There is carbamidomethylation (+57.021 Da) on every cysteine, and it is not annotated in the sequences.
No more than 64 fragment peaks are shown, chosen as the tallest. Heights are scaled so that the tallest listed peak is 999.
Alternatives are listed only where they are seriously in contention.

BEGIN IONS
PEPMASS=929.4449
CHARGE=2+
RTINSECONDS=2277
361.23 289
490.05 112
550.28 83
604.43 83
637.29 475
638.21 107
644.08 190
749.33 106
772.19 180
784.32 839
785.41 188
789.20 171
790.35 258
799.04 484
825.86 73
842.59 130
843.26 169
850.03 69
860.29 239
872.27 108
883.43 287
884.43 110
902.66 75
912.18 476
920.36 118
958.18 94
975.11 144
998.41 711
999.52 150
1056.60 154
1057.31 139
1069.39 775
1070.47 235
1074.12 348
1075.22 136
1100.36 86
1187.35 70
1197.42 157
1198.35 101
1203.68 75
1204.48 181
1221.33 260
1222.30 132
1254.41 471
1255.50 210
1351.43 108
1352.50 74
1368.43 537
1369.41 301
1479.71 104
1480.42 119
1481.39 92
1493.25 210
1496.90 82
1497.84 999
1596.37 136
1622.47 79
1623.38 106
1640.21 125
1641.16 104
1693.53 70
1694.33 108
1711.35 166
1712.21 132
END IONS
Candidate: NFVENGQADVFSNAFAK
Est. probability: 99%
Modified residues: none
Chemical formula: C83H120N22O27
Calculated mass: 1856.8693 Da
Precursor mass error: +3.2 ppm
Explained intensity: 78%
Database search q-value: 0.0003
From protein: Tetratricopeptide TPR_2 repeat protein (Amuc_0025, B2UL83)
Taxon: Akkermansia muciniphila
Stretches of unproven order: N13-K17
Fragment matches: {"y5": 550.28, "y6": 637.29, "y7": 784.32, "y8": 883.43, "y9": 998.41, "y10": 1069.39, "y11": 1197.42, "y12": 1254.41, "y13": 1368.43, "y14": 1497.84, "y14^2": 749.33, "y15^2": 799.04, "y16^2": 872.27, "b3": 361.23, "b4": 490.05, "b7": 789.20, "b8": 860.29, "b9": 975.11, "b10": 1074.12, "b11": 1221.33, "y13-NH3": 1351.43, "b6-NH3": 644.08, "b7-NH3": 772.19, "b8-NH3": 843.26, "b9-NH3": 958.18, "b10-NH3": 1057.31, "b11-H2O": 1203.68, "b11-NH3": 1204.48, "b15-H2O": 1622.47, "b16-H2O": 1693.53, "precursor-H2O^2": 920.36, "y6 13C": 638.21, "y7 13C": 785.41, "y8 13C": 884.43, "y9 13C": 999.52, "y10 13C": 1070.47, "b10 13C": 1075.22, "y11 13C": 1198.35, "b11 13C": 1222.30, "y12 13C": 1255.50, "y13-NH3 13C": 1352.50, "y13 13C": 1369.41}

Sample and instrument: This sample is of Akkermansia muciniphila ATCC BAA-835 origin. Recorded for this sample: strain: Muc T (ATCC BAA-835); material: cells; genotype: wild type; medium: basal medium with 0.5% purified mucin; time: 15 h. Proteins were proteolysed with trypsin. Instrument: LTQ Orbitrap; fragmentation: CID. Expect fragment mass errors of up to 0.5 m/z.